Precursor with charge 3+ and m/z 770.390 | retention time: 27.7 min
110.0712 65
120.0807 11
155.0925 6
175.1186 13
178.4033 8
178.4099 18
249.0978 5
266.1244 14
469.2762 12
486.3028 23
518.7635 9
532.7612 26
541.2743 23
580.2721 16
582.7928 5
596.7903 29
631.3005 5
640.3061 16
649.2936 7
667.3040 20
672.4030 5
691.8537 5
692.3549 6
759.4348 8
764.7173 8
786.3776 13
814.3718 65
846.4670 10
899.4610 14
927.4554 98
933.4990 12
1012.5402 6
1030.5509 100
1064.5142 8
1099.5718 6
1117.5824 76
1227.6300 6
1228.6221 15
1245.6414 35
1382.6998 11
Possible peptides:
1) (+304.21)-C(+57.02)DSFLHQSPSSSSVPTLR - very high
Chemical formula: C92[13C]7H158N26[15N]2O33S | Theoretical neutral mass: 2308.1442 Da | Share of listed intensity explained: 91% | Backbone bonds with an ion: 13 of 17 | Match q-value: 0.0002 | Protein: Microtubule-actin cross-linking factor 1, isoforms 1/2/3/4/5 (MACF1, Q9UPN3) | Protein positions: 1115-1132 | Taxon: Homo sapiens | Neutral mass: 2308.148 Da | Residues whose order the peaks leave open: C1-D2, S13-V14, P15-L17
Peak labels:
| m/z | ion |
|---|---|
| 175.1186 | y_1 |
| 486.3028 | y_4 |
| 672.4030 | y_6 |
| 759.4348 | y_7 |
| 846.4670 | y_8 |
| 933.4990 | y_9 |
| 1030.5509 | y_10 |
| 1117.5824 | y_11 |
| 1245.6414 | y_12 |
| 1382.6998 | y_13 |
| 691.8537 | y_13(2+) |
| 580.2721 | b_2 |
| 667.3040 | b_3 |
| 814.3718 | b_4 |
| 927.4554 | b_5 |
| 1064.5142 | b_6 |
| 532.7612 | b_6(2+) |
| 596.7903 | b_7(2+) |
| 640.3061 | b_8(2+) |
| 469.2762 | y_4-NH3 |
| 1012.5402 | y_10-H2O |
| 1099.5718 | y_11-H2O |
| 1227.6300 | y_12-H2O |
| 1228.6221 | y_12-NH3 |
| 649.2936 | b_3-H2O |
| 631.3005 | b_8-H2O(2+) |
| 786.3776 | a_4 |
| 899.4610 | a_5 |
| 764.7173 | prec-NH3(3+) |
| 266.1244 | HQ internal |
| 110.0712 | imm. H |
| 120.0807 | imm. F |
| 692.3549 | y_13(2+)+i |

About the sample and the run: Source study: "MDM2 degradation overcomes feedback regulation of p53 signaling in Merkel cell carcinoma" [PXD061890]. Organism of origin: Homo sapiens. Enzymatic digestion was performed using trypsin. The peptide ions were fragmented by HCD; the mass spectrometer was Orbitrap Fusion Lumos.